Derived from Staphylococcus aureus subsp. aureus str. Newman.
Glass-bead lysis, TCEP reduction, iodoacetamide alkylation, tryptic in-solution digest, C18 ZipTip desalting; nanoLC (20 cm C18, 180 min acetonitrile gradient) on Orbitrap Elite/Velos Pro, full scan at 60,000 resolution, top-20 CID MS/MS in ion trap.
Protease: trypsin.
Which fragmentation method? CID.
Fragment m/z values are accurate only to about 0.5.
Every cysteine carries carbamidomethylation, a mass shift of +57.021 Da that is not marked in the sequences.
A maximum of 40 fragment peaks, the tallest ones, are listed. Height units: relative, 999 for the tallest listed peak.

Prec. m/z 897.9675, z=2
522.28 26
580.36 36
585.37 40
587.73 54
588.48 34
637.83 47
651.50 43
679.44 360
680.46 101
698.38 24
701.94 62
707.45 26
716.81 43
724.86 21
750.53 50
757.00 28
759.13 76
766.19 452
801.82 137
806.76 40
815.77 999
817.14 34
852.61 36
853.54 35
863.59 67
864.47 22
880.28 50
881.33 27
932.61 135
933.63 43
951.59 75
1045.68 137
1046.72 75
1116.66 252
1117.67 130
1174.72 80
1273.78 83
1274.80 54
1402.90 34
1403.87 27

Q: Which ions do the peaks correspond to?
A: y4 = 522.28, y6 +EV = 750.53, y7 +I = 863.59, y10 +PGV = 1116.66, b5 = 580.36, b6 +V = 679.44, b9 +PGV = 932.61, b10 +I = 1045.68, b11 +E = 1174.72, b12 +V = 1273.78, b13 +E = 1402.90, b14²⁺ +Q = 766.19, b15²⁺ +V = 815.77, a6 = 651.50, b6 M+1 = 680.46, y7 M+1 = 864.47, b9 M+1 = 933.63, b10 M+1 = 1046.72, y10 M+1 = 1117.67, b12 M+1 = 1274.80, b13 M+1 = 1403.87

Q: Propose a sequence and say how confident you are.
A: ALHEEVPGVIEVEQVF [0.99]